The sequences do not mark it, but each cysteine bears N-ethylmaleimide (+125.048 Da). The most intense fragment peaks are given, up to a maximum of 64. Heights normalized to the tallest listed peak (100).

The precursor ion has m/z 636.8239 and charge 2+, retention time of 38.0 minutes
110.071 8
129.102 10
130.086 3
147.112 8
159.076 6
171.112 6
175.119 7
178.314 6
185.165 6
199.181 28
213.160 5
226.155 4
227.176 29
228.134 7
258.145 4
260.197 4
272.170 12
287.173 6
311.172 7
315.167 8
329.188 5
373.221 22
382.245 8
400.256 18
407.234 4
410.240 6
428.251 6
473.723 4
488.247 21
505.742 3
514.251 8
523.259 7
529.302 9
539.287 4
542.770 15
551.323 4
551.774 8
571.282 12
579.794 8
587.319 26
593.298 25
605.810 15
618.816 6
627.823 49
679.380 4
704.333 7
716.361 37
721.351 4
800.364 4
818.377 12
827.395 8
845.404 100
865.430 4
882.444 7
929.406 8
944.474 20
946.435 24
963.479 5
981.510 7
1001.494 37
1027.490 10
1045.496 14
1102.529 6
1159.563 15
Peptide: LGTGVEEVDTPR
Estimated confidence: high
Modifications: none | Chemical formula: C53H89N15O21 | Theoretical neutral mass: 1271.6357 Da | Share of listed intensity explained: 58% | Measured neutral mass: 1271.633 Da
Fragment annotation: [(845.404, "y7"), (627.823, "precursor-H2O^2"), (1001.494, "b10"), (716.361, "y6"), (587.319, "y5"), (373.221, "y3"), (488.247, "y4"), (944.474, "y8"), (400.256, "a5"), (1159.563, "y11"), (542.770, "y10-H2O^2"), (571.282, "y11-H2O^2"), (272.170, "y2"), (551.774, "y10^2"), (827.395, "y7-H2O"), (315.167, "internal GTGV"), (175.119, "y1"), (311.172, "b4-H2O"), (410.240, "b5-H2O"), (1102.529, "y10"), (159.076, "internal GT"), (428.251, "b5"), (171.112, "b2"), (329.188, "b4"), (539.287, "b6-H2O"), (258.145, "internal TGV")]

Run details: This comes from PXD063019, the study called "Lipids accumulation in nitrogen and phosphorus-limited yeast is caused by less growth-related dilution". The study's record names Yarrowia lipolytica and Rhodotorula toruloides. Experimental condition: strain: IFO0880; material: cells; method: label-free data-dependent acquisition, Orbitrap Fusion Lumos. Proteolysis was carried out with trypsin. Method used for fragmentation: HCD.